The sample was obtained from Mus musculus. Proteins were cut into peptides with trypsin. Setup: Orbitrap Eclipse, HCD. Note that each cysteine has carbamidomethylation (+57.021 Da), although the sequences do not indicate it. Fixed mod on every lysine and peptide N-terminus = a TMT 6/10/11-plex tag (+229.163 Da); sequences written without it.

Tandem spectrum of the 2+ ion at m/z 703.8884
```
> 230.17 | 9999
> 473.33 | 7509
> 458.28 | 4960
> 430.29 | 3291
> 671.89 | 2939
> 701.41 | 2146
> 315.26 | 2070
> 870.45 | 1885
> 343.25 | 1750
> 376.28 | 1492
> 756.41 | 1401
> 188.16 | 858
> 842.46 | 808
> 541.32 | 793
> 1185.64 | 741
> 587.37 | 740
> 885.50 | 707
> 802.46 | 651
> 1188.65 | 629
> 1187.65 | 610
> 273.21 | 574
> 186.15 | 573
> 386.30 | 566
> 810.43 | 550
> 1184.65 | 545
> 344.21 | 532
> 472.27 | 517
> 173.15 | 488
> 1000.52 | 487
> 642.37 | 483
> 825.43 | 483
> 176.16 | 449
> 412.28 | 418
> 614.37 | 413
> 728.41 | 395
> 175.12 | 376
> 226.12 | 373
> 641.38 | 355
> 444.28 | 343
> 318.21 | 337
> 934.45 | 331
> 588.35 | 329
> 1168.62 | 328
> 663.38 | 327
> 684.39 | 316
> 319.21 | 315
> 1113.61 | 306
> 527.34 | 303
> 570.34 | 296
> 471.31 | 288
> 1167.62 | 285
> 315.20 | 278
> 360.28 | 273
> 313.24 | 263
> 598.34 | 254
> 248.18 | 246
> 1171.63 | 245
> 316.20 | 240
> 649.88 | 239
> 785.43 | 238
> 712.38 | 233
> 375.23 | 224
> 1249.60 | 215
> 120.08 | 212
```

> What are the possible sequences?
  LDM(ox)TNNPK 99%

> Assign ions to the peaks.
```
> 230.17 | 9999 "whole tag"
> 473.33 | 7509 "y2"
> 458.28 | 4960 "b2"
> 430.29 | 3291 "a2"
> 671.89 | 2939 "precursor-64^2"
> 701.41 | 2146 "y4"
> 315.26 | 2070 "a1"
> 870.45 | 1885 "b6-64"
> 343.25 | 1750 "b1"
> 376.28 | 1492 "y1"
> 756.41 | 1401 "b5-64"
> 188.16 | 858 "?"
> 842.46 | 808 "?"
> 541.32 | 793 "b3-64"
> 1185.64 | 741 "?"
> 587.37 | 740 "y3"
> 885.50 | 707 "y6-64"
> 802.46 | 651 "y5"
> 1188.65 | 629 "?"
> 1187.65 | 610 "?"
> 273.21 | 574 "?"
> 186.15 | 573 "?"
> 386.30 | 566 "?"
> 810.43 | 550 "?"
> 1184.65 | 545 "?"
> 344.21 | 532 "?"
> 472.27 | 517 "?"
> 173.15 | 488 "?"
> 1000.52 | 487 "y7-64"
> 642.37 | 483 "b4-64"
> 825.43 | 483 "?"
> 176.16 | 449 "?"
> 412.28 | 418 "?"
> 614.37 | 413 "?"
> 728.41 | 395 "?"
> 175.12 | 376 "?"
> 226.12 | 373 "?"
> 641.38 | 355 "?"
> 444.28 | 343 "?"
> 318.21 | 337 "?"
> 934.45 | 331 "b6"
> 588.35 | 329 "?"
> 1168.62 | 328 "?"
> 663.38 | 327 "?"
> 684.39 | 316 "y4-17"
> 319.21 | 315 "?"
> 1113.61 | 306 "?"
> 527.34 | 303 "?"
> 570.34 | 296 "y3-17"
> 471.31 | 288 "?"
> 1167.62 | 285 "?"
> 315.20 | 278 "?"
> 360.28 | 273 "?"
> 313.24 | 263 "?"
> 598.34 | 254 "?"
> 248.18 | 246 "?"
> 1171.63 | 245 "?"
> 316.20 | 240 "?"
> 649.88 | 239 "?"
> 785.43 | 238 "y5-17"
> 712.38 | 233 "?"
> 375.23 | 224 "?"
> 1249.60 | 215 "?"
> 120.08 | 212 "?"
```

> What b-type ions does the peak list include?
b1, b2 and b6.

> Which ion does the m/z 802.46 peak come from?
mz=802.46; ion=y5; description=the last 5 residues (TNNPK), charge 1+

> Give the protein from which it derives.
Reticulon-3 (Rtn3, Q9ES97), residues 550 to 557.

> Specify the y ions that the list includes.
y1, y2, y3, y4 and y5.